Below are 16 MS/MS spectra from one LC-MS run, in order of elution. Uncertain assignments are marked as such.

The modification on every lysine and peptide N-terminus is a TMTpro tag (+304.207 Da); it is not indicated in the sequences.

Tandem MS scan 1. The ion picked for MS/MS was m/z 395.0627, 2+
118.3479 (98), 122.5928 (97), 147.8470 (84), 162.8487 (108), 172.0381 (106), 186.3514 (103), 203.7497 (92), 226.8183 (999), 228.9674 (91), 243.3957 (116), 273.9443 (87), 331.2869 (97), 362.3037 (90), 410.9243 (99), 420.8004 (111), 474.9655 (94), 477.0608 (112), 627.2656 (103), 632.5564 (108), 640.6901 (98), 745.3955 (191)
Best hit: unknown

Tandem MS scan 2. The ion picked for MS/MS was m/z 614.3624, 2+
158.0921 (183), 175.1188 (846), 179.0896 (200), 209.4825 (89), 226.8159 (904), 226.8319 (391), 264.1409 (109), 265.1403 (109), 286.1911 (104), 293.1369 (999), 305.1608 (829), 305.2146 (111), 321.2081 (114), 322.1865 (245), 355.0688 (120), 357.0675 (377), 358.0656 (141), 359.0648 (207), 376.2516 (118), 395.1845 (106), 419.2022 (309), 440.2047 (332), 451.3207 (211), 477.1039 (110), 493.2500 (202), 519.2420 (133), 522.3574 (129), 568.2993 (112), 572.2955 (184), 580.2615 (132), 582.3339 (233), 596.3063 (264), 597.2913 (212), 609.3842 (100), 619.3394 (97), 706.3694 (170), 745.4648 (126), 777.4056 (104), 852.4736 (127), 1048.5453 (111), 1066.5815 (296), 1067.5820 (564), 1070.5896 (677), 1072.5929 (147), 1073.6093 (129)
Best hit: ADGASAK 0.45; or something unlisted 0.55
Peak identities: y1 at 451.3207, y2 at 522.3574, y3 at 609.3842, y6 at 852.4736, b1 at 376.2516, b4 at 619.3394, b5 at 706.3694, b6 at 777.4056, whole tag at 305.2146

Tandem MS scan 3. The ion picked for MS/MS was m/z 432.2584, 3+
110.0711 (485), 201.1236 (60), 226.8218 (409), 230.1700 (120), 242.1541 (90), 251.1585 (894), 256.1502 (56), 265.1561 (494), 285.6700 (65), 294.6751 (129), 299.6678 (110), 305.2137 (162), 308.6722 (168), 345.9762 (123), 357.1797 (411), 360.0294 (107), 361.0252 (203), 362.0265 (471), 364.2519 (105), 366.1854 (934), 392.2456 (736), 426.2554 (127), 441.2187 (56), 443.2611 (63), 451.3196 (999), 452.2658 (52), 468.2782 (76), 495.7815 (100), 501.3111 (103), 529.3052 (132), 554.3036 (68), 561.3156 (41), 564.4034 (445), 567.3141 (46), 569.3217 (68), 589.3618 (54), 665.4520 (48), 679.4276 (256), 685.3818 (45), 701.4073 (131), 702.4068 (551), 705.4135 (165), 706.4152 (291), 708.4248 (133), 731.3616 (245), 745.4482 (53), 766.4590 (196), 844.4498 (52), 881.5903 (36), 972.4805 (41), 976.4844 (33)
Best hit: unassigned

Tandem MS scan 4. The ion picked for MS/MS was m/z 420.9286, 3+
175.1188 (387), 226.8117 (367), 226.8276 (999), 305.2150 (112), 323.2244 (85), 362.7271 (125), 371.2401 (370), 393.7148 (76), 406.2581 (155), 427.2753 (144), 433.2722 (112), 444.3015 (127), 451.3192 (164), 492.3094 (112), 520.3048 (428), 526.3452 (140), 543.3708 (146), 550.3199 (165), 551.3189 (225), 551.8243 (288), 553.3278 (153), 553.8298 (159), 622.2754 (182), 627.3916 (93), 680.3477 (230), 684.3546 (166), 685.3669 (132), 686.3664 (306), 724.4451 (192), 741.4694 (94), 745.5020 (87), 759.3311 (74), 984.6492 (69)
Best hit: TNPTVIRR 0.90
Precursor mass error: +0.4 ppm; Cleavages seen: 5 of 7
Peak identities: y1 at 175.1188, y3 at 444.3015, y4 at 543.3708, y6 at 741.4694, y6^2 at 371.2401, b1 at 406.2581, b2 at 520.3048, y3-17 at 427.2753, y4-17 at 526.3452, y5-17 at 627.3916, y6-17 at 724.4451, y6-17^2 at 362.7271, a2 at 492.3094, whole tag at 305.2150

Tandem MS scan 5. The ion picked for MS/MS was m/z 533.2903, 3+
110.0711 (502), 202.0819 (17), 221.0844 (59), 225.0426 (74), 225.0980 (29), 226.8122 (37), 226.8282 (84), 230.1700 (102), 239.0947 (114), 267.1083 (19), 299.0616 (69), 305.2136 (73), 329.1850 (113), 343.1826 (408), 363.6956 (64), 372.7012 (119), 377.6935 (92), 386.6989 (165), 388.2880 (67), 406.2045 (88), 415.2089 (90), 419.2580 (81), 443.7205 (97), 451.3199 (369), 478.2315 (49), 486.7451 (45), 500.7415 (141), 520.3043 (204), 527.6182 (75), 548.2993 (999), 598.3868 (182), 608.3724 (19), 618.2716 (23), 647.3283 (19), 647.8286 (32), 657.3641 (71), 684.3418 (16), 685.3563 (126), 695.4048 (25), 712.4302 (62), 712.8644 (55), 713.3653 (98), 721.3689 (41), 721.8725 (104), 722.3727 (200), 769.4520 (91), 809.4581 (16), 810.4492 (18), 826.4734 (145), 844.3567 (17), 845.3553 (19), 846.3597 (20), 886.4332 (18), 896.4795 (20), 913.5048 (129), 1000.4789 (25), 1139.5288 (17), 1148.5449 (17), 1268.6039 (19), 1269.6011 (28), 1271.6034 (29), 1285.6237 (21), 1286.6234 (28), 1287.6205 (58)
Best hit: M(+15.99)SFEANFK 0.30; or something unlisted 0.70
Peak identities: y1 at 451.3199, y2 at 598.3868, y3 at 712.4302, b5 at 886.4332, b6 at 1000.4789, y3-17 at 695.4048, precursor-17^3 at 527.6182, whole tag at 305.2136

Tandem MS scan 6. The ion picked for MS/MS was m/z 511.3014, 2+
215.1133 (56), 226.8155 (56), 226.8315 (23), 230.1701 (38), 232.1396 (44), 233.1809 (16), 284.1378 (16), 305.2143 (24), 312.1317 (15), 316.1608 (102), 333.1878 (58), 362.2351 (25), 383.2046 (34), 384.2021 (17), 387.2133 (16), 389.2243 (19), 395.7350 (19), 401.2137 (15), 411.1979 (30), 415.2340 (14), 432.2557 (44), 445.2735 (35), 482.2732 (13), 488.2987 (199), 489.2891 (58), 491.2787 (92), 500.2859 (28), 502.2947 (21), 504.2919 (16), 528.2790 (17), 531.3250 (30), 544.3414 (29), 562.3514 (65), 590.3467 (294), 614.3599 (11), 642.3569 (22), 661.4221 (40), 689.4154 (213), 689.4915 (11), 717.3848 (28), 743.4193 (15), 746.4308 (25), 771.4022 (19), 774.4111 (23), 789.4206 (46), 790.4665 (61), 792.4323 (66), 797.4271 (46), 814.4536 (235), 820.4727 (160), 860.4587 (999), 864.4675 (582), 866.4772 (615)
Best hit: no reliable match

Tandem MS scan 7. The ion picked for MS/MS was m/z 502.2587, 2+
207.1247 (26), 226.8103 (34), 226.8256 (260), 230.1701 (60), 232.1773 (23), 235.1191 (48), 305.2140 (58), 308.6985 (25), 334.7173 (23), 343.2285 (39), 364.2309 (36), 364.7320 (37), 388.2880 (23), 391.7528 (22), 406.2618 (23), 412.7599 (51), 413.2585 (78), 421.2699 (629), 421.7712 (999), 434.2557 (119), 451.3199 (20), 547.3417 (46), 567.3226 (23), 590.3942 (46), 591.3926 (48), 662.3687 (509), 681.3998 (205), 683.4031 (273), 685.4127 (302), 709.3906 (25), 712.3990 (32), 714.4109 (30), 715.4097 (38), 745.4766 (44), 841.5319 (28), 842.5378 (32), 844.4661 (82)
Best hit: no confident match

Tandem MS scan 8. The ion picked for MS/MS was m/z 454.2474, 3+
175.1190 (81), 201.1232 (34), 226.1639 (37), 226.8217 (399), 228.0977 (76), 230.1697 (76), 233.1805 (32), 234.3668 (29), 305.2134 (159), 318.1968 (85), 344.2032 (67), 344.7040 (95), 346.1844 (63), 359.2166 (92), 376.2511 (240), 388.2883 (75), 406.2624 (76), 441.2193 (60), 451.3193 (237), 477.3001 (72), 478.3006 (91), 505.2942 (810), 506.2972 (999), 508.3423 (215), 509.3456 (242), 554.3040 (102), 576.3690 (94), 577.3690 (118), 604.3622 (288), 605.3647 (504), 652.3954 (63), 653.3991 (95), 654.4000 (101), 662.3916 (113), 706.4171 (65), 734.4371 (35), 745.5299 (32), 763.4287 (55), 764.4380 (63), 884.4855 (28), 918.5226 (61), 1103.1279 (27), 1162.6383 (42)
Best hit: no peptide assigned

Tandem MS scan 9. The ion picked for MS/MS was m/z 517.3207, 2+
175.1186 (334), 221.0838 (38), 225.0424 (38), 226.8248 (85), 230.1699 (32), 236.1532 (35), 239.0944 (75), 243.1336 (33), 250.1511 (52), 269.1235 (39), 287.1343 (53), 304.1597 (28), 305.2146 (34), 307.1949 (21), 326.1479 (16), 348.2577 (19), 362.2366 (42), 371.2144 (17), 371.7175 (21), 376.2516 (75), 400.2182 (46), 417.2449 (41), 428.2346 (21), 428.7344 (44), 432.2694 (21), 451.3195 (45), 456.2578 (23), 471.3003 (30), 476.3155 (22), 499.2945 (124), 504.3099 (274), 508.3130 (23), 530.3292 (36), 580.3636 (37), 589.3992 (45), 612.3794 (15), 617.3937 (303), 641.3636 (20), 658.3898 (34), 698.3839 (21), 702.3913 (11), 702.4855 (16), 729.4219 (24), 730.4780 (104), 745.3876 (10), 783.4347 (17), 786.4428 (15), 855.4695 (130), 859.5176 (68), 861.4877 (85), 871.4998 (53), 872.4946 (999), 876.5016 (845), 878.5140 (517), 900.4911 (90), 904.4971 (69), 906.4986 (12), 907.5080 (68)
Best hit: ALGALER 0.50; or something unlisted 0.50
Peak identities: y1 at 175.1186, y2 at 304.1597, y3 at 417.2449, y6 at 658.3898, b1 at 376.2516, b4 at 617.3937, b5 at 730.4780, b6 at 859.5176, y2-17 at 287.1343, y3-17 at 400.2182, y6-17 at 641.3636, a1 at 348.2577, a4 at 589.3992, a5 at 702.4855, precursor-18^2 at 508.3130, whole tag at 305.2146

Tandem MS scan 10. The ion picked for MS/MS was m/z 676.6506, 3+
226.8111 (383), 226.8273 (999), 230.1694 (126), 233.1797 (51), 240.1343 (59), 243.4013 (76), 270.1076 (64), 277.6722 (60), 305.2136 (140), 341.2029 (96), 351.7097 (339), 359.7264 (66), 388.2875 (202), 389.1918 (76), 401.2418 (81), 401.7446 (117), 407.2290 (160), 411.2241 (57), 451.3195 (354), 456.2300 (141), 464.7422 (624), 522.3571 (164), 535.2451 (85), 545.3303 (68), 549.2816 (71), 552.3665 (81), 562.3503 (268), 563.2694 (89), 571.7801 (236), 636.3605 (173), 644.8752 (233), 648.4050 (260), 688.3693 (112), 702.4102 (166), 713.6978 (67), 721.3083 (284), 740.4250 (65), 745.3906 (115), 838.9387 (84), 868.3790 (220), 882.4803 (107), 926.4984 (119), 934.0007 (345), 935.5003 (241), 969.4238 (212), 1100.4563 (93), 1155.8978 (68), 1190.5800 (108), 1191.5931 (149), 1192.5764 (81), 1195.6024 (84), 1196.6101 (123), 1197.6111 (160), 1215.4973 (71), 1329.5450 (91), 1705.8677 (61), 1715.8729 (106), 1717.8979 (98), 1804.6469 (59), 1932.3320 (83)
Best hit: unassigned

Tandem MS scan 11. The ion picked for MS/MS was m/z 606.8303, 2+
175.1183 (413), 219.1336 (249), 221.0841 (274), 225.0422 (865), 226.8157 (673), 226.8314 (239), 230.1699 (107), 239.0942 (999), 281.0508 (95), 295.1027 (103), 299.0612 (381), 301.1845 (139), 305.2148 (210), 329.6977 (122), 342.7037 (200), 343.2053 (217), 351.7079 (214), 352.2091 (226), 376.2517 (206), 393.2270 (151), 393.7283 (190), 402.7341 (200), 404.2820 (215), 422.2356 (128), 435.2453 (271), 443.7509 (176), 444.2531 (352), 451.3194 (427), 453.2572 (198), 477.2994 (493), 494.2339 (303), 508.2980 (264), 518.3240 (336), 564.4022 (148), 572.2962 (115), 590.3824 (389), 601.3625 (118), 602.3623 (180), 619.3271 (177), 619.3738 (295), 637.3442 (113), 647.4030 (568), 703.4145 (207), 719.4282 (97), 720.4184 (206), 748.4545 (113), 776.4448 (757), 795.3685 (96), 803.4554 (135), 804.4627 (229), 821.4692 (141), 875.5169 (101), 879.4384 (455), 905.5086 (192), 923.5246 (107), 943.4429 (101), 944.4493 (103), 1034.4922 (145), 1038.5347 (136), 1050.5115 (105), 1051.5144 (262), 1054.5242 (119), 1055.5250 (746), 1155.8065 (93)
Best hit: LTAEGFDR 0.75; or something unlisted 0.25
Peak identities: y1 at 175.1183, y4 at 494.2339, y7 at 795.3685, b3 at 590.3824, b4 at 719.4282, b5 at 776.4448, b6 at 923.5246, b7 at 1038.5347, b6-18 at 905.5086, a5 at 748.4545, whole tag at 305.2148
Likely also present: ATLGEVGNAEHM(+15.99)LR, 3+, precursor 606.66. Ions: b2 at 477.2994, y4 at 572.2962, b4 at 647.4030, b6 at 875.5169, y8 at 943.4429

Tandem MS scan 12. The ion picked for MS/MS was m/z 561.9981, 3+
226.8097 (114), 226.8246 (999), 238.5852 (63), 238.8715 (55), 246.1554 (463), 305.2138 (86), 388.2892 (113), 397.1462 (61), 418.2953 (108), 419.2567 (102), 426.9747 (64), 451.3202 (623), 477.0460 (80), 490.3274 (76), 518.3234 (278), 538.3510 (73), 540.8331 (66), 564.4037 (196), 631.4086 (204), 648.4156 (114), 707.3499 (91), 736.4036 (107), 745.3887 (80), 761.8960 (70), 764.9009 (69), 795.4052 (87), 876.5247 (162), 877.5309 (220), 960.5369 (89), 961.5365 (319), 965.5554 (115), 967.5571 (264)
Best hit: unknown

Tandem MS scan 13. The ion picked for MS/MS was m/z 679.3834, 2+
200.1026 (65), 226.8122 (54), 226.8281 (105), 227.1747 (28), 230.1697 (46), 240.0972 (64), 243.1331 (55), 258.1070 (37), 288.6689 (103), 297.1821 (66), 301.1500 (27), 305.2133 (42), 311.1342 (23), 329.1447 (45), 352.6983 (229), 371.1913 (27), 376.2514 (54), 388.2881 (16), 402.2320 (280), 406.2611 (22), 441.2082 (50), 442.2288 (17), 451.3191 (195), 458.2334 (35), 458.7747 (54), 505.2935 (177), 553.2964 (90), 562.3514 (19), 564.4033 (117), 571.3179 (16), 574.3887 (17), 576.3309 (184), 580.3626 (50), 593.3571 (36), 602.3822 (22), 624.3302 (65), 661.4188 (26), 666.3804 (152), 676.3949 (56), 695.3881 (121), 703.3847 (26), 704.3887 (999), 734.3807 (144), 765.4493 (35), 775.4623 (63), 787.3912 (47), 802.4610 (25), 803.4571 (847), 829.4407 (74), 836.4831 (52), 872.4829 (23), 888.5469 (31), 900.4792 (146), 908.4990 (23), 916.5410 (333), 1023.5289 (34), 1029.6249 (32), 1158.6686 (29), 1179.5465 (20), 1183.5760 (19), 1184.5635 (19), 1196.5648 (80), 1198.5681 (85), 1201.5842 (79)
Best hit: AMGVDEK 0.50; or something unlisted 0.50
Peak identities: y1 at 451.3191, y2 at 580.3626, y3 at 695.3881, b1 at 376.2514, y2-18 at 562.3514, whole tag at 305.2133
Likely also present: GFDYLPADR, 2+, precursor 679.36. Ions: y4 at 458.2334, y5 at 571.3179, b3 at 624.3302, y6 at 734.3807, b4 at 787.3912, b5 at 900.4792

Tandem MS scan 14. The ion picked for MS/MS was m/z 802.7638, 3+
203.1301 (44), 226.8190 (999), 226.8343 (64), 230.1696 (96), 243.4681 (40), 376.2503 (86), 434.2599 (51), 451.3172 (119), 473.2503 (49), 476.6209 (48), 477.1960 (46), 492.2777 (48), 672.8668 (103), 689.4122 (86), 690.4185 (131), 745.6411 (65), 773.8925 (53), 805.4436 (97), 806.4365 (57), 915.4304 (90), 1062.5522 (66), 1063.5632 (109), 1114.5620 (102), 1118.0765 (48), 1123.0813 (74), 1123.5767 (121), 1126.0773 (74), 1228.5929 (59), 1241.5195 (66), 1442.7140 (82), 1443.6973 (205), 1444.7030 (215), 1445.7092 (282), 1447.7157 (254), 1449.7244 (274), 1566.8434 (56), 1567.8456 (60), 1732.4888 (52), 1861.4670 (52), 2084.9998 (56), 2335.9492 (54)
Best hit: unidentified

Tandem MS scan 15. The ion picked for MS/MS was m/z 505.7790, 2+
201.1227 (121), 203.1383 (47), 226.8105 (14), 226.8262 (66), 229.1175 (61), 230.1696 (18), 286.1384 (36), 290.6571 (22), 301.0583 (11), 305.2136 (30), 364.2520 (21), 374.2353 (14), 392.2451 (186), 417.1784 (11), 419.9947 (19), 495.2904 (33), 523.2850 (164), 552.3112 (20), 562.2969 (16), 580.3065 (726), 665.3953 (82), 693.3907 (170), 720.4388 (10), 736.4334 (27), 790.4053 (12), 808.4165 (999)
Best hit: SMGIDIA 0.70; or something unlisted 0.30
Peak identities: y2 at 203.1383, b1 at 392.2451, b2 at 523.2850, b3 at 580.3065, b4 at 693.3907, b5 at 808.4165, b3-18 at 562.2969, b5-18 at 790.4053, a1 at 364.2520, a2 at 495.2904, a3 at 552.3112, a4 at 665.3953, int(ID-28) at 201.1227, int(ID) at 229.1175, int(GID) at 286.1384, int(MGID) at 417.1784, whole tag at 305.2136

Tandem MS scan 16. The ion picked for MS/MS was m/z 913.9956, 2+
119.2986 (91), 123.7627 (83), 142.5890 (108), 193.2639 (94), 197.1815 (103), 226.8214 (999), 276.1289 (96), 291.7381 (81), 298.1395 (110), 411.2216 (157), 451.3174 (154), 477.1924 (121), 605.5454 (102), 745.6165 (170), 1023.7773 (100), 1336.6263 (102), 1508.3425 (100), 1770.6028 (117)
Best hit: no confident match

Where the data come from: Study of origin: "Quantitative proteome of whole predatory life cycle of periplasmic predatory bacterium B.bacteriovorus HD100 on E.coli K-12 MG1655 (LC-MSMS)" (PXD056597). This one is from Bdellovibrio bacteriovorus HD100. The sample: strain: HD100 and K-12 MG1655; material: cell pellet; genotype: wild type; medium: Ca/HEPES buffer. The digestion used trypsin. Instrument | Orbitrap Fusion Lumos.